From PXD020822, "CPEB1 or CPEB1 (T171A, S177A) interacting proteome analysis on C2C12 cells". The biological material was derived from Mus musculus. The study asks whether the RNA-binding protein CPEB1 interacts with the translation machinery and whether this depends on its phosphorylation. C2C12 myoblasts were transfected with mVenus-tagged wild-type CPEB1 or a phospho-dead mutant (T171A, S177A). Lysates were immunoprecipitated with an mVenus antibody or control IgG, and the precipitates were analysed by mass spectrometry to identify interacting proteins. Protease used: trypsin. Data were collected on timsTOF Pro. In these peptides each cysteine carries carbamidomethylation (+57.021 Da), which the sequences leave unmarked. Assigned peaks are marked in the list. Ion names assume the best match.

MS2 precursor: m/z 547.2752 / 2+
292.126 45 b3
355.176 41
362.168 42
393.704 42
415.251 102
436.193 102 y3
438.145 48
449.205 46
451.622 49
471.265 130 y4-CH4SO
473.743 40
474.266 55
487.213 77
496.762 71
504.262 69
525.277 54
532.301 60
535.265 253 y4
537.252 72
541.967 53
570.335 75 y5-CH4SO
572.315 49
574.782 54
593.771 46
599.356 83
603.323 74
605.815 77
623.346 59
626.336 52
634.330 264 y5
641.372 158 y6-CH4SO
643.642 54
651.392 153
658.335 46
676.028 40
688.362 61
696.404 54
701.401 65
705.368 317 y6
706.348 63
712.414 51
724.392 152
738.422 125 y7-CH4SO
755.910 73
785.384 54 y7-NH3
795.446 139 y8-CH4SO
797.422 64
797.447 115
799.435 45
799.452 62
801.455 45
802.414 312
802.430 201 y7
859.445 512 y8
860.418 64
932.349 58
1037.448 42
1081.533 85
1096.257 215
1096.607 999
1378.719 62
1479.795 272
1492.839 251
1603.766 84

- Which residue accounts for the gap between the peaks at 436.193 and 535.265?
  The difference is 99.072, which corresponds to valine (V), residue mass 99.068.

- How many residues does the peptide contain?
  Number of residues: 10.

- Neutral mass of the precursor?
  With 1.00728 as the proton mass, (m/z − 1.00728) × 2 = 1092.536 Da.

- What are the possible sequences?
  SFGPAVVM(+15.99)NR 99%

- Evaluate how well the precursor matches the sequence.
  The mass error is -2.5 ppm, as the calculated m/z is 547.2766.

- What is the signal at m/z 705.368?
  What appears at m/z 705.368 is y6, namely the last 6 residues (AVVMNR), charge 1+.

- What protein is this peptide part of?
  Aquaporin-5 (Aqp5, Q9WTY4), residues 189 to 198.

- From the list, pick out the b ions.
  b3.